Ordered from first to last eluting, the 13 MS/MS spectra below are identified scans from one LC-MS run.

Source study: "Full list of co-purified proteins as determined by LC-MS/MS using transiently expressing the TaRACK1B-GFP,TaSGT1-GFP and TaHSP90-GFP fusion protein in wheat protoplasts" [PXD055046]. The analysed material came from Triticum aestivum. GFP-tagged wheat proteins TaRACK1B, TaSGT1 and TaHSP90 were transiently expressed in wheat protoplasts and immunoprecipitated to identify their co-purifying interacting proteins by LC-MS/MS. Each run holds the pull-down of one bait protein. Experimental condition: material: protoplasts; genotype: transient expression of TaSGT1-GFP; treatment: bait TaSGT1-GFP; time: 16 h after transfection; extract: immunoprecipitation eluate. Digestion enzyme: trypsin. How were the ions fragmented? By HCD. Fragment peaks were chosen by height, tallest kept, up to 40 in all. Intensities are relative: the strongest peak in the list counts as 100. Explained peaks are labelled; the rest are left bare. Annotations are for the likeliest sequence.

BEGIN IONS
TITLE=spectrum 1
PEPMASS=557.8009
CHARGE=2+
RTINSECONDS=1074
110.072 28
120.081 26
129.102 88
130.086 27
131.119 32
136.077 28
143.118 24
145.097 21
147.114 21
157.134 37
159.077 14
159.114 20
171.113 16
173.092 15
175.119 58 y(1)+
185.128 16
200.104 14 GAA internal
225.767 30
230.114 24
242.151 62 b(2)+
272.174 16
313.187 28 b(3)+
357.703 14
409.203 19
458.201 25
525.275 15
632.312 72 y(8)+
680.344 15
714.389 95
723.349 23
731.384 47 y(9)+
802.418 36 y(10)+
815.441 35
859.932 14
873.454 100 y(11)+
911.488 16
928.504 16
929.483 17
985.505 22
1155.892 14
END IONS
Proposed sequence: LQAAVGSGGGAAR (0.90)
PTMs: none; Theoretical neutral mass: 1113.5891 Da; Precursor error: -1.6 ppm

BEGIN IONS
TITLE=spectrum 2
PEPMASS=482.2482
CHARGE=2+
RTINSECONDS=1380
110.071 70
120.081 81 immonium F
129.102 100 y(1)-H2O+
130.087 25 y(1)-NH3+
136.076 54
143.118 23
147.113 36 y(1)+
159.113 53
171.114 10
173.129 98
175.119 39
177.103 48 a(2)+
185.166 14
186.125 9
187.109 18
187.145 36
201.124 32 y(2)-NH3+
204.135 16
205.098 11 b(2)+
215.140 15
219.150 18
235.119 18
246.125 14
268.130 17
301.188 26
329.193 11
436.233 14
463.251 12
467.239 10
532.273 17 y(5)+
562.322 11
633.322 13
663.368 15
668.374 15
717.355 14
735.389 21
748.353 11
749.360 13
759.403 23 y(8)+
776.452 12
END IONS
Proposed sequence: GFGGIAENAK (0.90)
PTMs: none; Theoretical neutral mass: 962.4821 Da; Precursor error: -0.3 ppm

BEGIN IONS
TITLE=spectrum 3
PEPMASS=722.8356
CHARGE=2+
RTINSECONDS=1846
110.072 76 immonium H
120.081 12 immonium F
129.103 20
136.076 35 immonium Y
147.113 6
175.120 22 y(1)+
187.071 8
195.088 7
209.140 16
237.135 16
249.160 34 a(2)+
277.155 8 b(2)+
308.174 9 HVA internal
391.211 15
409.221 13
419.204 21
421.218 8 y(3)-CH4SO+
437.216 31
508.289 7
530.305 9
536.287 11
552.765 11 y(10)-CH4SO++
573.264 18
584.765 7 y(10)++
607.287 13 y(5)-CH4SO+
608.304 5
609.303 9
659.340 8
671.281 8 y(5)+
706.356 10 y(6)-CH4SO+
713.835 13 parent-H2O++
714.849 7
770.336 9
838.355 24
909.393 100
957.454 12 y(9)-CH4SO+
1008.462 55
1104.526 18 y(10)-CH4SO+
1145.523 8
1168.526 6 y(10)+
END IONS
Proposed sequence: YIFGGHVADYM(+15.99)R (0.90)
PTMs: oxidation on M11; Theoretical neutral mass: 1443.6605 Da; Precursor error: -2.7 ppm

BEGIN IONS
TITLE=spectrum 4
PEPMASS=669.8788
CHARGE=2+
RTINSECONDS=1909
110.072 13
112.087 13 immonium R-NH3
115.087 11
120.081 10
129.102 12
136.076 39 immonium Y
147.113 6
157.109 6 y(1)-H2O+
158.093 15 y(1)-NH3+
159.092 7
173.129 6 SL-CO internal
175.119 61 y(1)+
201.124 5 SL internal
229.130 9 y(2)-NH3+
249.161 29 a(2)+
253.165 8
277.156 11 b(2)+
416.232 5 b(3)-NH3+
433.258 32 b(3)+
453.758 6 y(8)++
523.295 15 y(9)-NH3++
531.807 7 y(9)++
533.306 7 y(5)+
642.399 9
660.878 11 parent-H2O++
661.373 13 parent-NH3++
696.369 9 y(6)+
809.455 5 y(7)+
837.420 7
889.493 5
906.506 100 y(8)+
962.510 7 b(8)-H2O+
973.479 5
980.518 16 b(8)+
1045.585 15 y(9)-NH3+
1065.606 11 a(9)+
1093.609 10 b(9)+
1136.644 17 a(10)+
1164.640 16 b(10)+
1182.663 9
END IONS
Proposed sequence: YLRPLYSSLAR (0.99)
PTMs: none; Theoretical neutral mass: 1337.7456 Da; Precursor error: -1.9 ppm

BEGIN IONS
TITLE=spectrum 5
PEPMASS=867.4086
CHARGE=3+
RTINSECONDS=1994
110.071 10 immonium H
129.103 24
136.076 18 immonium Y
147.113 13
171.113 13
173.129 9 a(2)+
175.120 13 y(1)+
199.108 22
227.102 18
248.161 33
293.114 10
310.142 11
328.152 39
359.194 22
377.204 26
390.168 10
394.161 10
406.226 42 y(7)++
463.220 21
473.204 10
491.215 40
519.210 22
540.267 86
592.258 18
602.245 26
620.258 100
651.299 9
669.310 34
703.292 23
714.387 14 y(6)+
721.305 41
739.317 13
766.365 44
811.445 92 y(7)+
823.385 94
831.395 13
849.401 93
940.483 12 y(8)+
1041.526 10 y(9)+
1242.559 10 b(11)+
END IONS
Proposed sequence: SISPHYLADEEESTTEPPQSVQR (0.90)
PTMs: none; Theoretical neutral mass: 2599.2038 Da; Precursor error: +0.1 ppm

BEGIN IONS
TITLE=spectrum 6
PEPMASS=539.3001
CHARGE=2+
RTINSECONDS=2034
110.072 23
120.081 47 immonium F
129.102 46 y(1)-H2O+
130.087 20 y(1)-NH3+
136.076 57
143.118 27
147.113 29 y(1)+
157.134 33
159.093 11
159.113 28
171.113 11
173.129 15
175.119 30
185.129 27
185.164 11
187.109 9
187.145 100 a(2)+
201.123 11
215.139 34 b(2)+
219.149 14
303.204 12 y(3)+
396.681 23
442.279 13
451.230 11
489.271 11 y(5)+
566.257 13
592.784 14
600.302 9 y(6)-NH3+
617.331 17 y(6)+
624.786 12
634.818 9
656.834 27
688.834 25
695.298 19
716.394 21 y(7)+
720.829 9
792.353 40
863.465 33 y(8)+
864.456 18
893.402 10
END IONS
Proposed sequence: TLFVQADGVK (0.99)
PTMs: none; Theoretical neutral mass: 1076.5866 Da; Precursor error: -0.9 ppm

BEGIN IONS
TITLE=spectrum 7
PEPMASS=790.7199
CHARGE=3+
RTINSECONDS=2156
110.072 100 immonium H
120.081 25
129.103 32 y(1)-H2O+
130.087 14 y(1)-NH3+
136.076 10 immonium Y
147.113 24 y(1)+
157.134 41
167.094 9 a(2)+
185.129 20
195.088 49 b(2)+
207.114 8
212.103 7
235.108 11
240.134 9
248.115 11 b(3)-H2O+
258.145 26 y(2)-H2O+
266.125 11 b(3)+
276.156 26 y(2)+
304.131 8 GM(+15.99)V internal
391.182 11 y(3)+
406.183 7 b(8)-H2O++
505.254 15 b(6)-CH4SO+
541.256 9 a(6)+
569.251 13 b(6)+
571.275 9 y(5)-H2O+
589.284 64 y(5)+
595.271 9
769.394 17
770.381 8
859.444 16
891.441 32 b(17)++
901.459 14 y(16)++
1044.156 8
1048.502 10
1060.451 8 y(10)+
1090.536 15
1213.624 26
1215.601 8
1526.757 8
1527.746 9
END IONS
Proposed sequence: HGAGM(+15.99)VPYVLLRPSDGDPTDEK (0.90)
PTMs: oxidation on M5; Theoretical neutral mass: 2369.1322 Da; Precursor error: +2.4 ppm

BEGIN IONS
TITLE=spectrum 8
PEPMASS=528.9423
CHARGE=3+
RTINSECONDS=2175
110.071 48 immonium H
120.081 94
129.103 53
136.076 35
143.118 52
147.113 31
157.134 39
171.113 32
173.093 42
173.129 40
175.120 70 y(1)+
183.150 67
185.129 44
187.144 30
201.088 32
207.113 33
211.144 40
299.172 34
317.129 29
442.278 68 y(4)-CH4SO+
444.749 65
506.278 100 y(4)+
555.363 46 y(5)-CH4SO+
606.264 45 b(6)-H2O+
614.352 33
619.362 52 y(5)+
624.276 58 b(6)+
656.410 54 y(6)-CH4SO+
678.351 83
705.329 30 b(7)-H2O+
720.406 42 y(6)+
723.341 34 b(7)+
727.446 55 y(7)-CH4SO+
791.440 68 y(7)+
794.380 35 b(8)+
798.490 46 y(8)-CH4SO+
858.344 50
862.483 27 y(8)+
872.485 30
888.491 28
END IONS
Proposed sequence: EGHAQTVAATLAM(+15.99)LR (0.99)
PTMs: oxidation on M13; Theoretical neutral mass: 1583.8090 Da; Precursor error: -2.5 ppm

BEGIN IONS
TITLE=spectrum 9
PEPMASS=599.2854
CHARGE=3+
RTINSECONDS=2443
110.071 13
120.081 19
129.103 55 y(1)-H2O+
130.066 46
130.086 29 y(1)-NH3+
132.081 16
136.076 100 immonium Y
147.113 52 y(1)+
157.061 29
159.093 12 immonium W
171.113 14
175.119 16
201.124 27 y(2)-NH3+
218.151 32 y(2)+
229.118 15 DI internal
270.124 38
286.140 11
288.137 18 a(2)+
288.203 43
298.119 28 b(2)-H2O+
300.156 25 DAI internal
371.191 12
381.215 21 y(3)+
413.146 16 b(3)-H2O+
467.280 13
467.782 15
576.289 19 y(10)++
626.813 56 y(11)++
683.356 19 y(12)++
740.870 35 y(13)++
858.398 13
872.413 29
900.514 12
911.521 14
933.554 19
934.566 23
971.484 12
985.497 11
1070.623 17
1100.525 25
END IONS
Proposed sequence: EWDITGREDAIEYAK (0.99)
PTMs: none; Theoretical neutral mass: 1794.8424 Da; Precursor error: -4.5 ppm

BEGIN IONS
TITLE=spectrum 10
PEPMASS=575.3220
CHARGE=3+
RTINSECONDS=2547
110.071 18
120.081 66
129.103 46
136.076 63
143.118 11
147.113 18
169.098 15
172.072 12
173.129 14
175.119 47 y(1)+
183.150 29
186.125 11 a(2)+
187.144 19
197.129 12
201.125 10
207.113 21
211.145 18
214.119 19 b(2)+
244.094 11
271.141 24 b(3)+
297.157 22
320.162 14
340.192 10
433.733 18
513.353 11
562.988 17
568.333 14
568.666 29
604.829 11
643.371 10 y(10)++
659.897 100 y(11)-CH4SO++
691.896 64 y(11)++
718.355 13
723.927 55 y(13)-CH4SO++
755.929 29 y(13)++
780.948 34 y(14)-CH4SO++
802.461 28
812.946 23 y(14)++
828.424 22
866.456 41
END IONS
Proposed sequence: VNGAPIELIRPEM(+15.99)LR (0.90)
PTMs: oxidation on M13; Theoretical neutral mass: 1722.9451 Da; Precursor error: -0.5 ppm

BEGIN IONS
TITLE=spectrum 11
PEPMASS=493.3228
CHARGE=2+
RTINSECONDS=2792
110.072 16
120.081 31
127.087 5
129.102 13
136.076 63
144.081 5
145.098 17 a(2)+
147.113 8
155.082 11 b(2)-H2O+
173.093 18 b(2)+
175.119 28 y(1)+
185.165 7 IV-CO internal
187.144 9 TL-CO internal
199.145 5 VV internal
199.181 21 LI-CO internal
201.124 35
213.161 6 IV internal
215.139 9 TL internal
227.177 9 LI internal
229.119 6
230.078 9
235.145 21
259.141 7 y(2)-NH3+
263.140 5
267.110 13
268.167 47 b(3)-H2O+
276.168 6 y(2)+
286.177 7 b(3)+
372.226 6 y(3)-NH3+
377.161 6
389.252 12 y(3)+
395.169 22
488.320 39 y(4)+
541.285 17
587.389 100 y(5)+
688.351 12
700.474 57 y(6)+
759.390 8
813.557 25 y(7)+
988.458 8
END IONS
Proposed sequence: ATLIVVLTR (0.99)
PTMs: none; Theoretical neutral mass: 984.6332 Da; Precursor error: -2.1 ppm

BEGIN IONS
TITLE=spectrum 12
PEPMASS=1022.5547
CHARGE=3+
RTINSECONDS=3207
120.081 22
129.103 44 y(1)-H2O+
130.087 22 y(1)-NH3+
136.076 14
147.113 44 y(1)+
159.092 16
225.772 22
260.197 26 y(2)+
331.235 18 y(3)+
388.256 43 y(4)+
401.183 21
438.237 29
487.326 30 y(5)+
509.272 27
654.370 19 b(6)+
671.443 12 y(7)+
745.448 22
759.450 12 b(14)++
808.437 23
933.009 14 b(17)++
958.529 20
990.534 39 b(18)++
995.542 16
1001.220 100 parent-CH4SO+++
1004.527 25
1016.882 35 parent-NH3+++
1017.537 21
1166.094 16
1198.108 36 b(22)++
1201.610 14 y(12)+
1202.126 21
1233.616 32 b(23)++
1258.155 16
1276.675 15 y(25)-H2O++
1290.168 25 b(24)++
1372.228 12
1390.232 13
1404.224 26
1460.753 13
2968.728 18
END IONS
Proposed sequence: RPIESALPSISRPIM(+15.99)SLDGNEDAIVGALK (0.90)
PTMs: oxidation on M15; Theoretical neutral mass: 3064.6227 Da; Precursor error: +6.4 ppm

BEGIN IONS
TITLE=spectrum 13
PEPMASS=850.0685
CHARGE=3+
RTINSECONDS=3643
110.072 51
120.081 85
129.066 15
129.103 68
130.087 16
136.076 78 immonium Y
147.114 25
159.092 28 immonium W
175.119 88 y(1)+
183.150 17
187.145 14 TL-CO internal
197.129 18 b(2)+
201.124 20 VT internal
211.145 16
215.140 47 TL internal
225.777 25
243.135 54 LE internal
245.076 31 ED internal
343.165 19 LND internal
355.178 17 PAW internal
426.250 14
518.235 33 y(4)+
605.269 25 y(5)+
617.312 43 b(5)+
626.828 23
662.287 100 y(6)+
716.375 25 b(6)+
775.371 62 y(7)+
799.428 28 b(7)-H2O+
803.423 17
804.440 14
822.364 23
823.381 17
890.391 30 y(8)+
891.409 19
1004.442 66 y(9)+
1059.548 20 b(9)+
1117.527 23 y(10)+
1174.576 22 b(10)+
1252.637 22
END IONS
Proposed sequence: VPAWYVTLEDEQLNDLGSNNDR (0.99)
PTMs: none; Theoretical neutral mass: 2547.1878 Da; Precursor error: -1.6 ppm